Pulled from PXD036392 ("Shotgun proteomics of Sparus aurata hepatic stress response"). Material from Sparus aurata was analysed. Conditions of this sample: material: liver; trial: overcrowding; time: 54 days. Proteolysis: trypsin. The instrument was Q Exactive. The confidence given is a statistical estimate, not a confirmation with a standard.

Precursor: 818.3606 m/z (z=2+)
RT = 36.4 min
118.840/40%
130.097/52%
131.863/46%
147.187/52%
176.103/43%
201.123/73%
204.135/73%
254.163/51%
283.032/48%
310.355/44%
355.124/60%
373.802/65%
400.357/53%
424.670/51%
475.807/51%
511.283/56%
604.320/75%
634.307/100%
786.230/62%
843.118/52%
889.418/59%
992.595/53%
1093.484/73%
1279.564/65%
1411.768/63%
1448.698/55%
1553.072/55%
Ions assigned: 201.12: a(2) | 204.14: y(2) | 634.31: y(6) | 1093.48: y(10) | 1279.56: y(12)
Interpretation: VEQDAGC[+57.0215]LETAEEGK, very likely, 90%
Mods: carbamidomethylation on C7
Error: -1.7 ppm
Intensity explained: 24%
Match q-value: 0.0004
Protein: Myosin-9 (MYH9, A0A671YF00)
Location: 1385-1399
Taxon: Sparus aurata
Measured neutral mass: 1634.707 Da